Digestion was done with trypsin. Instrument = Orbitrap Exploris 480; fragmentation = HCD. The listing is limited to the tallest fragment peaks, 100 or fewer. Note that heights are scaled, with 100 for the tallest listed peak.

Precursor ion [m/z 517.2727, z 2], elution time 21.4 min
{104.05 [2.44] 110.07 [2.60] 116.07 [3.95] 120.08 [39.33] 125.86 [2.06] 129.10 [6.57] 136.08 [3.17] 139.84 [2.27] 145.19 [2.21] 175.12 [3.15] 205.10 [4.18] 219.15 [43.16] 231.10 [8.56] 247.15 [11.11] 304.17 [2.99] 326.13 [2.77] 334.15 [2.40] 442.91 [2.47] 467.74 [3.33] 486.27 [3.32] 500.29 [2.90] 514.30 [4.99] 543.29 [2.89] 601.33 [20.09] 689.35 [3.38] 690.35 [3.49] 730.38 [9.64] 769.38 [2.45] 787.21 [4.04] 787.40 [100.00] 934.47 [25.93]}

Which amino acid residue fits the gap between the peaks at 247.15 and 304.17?
With a residue mass of 57.02, glycine (G) matches the gap of 57.02.

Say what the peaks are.
116.07,y1
120.08,imm. F
205.10,int. FG
219.15,a2
247.15,b2
304.17,b3
467.74,y8^2
514.30,y4
601.33,y5
730.38,y6
769.38,y7-H2O
787.40,y7
934.47,y8

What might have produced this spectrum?
VFGESIREP [firm, 99%]